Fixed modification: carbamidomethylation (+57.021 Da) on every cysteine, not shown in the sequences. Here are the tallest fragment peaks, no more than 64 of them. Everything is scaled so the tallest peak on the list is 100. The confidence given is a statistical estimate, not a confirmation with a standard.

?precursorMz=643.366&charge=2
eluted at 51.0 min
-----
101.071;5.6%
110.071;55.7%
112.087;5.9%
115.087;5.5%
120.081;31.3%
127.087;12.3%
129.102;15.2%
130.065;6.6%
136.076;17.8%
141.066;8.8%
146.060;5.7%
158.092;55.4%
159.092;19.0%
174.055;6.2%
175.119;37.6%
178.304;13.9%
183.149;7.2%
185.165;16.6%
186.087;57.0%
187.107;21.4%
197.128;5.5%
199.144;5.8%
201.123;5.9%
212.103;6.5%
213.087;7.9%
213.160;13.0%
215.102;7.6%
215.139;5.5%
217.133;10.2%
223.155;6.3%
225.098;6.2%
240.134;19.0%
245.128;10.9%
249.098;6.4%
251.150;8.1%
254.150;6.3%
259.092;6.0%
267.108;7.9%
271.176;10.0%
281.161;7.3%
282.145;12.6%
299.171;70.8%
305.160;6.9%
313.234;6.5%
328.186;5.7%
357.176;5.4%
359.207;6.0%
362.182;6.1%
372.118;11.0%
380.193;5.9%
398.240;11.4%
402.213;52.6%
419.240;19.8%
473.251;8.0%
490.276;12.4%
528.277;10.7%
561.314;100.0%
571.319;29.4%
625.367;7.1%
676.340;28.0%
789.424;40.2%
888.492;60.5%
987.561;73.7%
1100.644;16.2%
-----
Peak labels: 175.12 -> y1; 419.24 -> y3; 490.28 -> y4; 561.31 -> y5; 676.34 -> y6; 789.42 -> y7; 888.49 -> y8; 987.56 -> y9; 1100.64 -> y10; 186.09 -> b2; 299.17 -> b3; 398.24 -> b4; 305.16 -> y2-NH3; 402.21 -> y3-NH3; 473.25 -> y4-NH3; 281.16 -> b3-H2O; 282.15 -> b3-NH3; 158.09 -> a2; 271.18 -> a3; 185.17 -> int. IV-CO; 199.14 -> int. VV; 213.16 -> int. IV; 217.13 -> int. PF-CO; 240.13 -> int. AAP; 245.13 -> int. PF; 328.19 -> int. VID; 112.09 -> imm. R-NH3; 120.08 -> imm. F
Sequence: NAIVVIDAAPFR (very strong, 99%)
Chemical formula: C59H96N16O16 | Bonds covered: 9 of 11 | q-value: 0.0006 | Protein: 40S ribosomal protein S8 (O3P69_006801, A0AAW0U380) | Organism: Scylla paramamosain | Order taken from the database: N1-A2, P10-F11

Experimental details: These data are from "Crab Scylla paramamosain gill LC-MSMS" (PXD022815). Sample origin: Scylla paramamosain. The digest was prepared with trypsin. Acquisition details: instrument Orbitrap Fusion Lumos, fragmentation HCD.